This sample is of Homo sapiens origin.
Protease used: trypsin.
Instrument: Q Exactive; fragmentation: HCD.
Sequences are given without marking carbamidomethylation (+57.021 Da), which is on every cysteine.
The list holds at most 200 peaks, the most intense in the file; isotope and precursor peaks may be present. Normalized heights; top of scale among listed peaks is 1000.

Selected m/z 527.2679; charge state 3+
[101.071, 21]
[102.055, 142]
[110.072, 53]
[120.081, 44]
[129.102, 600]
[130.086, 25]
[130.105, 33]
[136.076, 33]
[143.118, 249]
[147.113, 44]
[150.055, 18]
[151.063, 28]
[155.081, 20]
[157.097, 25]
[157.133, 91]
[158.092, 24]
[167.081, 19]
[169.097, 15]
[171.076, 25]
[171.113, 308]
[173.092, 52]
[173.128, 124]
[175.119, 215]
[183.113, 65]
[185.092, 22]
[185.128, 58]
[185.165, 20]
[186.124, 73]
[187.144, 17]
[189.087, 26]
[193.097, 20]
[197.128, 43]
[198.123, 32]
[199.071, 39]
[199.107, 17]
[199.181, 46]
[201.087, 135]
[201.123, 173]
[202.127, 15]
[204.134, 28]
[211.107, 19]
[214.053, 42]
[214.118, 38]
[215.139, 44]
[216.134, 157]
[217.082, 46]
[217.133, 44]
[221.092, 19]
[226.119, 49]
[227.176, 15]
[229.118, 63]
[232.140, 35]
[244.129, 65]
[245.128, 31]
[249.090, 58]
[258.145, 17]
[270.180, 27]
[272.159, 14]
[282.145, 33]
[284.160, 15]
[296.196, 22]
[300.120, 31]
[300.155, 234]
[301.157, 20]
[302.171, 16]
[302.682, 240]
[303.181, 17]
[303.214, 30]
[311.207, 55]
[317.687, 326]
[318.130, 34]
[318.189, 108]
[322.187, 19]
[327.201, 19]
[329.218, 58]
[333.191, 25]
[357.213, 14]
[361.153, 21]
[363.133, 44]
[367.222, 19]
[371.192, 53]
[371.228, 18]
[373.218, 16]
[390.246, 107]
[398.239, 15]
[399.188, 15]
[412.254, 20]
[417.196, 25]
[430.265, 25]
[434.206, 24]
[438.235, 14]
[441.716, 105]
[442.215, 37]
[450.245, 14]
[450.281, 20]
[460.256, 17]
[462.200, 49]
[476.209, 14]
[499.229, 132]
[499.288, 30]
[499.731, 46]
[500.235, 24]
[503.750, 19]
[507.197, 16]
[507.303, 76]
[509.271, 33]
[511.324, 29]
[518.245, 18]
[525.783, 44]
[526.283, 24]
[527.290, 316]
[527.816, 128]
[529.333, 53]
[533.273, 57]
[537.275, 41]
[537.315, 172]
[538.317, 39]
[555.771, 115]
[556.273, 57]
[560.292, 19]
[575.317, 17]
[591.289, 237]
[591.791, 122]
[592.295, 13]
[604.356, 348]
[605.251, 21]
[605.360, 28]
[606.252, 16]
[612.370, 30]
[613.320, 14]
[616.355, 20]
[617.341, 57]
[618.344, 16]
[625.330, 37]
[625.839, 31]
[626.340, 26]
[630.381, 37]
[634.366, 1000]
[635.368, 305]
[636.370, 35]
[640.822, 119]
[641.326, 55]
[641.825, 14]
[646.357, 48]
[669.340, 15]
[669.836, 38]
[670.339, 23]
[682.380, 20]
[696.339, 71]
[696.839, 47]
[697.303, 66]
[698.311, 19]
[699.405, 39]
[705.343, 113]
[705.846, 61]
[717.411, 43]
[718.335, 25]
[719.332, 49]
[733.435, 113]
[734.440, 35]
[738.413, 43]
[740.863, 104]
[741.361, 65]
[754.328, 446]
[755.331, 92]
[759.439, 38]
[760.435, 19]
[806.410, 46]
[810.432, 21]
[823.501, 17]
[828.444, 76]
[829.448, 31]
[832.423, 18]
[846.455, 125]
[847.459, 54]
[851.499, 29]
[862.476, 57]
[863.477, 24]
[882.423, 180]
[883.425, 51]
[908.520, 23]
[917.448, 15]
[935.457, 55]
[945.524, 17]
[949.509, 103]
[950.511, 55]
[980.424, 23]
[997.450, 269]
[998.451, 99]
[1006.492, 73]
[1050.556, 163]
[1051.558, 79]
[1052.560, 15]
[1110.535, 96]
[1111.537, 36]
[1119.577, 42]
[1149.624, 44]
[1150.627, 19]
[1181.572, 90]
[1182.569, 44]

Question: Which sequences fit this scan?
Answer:
1. VAEVALDKGCSQFR - almost certain

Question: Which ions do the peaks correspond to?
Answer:
ion	m/z
imm. Q	101.071
imm. E	102.055
imm. F	120.081
a2	143.118
y1-NH3	158.092
b2	171.113
y1	175.119
a3	272.159
b3-H2O	282.145
b3	300.155
b3 isotope	301.157
y2	322.187
int(LDK)	357.213
int(AEVA)	371.192
y7 2+	441.716
y7 2+ isotope	442.215
y3	450.245
y8 2+	499.229
y8 2+ isotope	499.731
y8 2+ 2nd isotope	500.235
y4	537.275
y9 2+	555.771
y9 2+ isotope	556.273
y10 2+	591.289
y10 2+ isotope	591.791
y10 2+ 2nd isotope	592.295
y11 2+	640.822
y11 2+ isotope	641.326
y11 2+ 2nd isotope	641.825
y12-H2O 2+	696.339
y12-H2O 2+ isotope	696.839
y5	697.303
y5 isotope	698.311
y12 2+	705.343
y12 2+ isotope	705.846
y13 2+	740.863
y13 2+ isotope	741.361
y6	754.328
y6 isotope	755.331
y7	882.423
y7 isotope	883.425
y8-NH3	980.424
y8	997.450
y8 isotope	998.451
y9	1110.535
y9 isotope	1111.537
y10	1181.572
y10 isotope	1182.569
Apparently also in the isolation window: RIPEEILGK (2+, m/z 527.82): y1 147.113, y2 204.134, b5 625.330, b6 738.413, b7 851.499, b8 908.520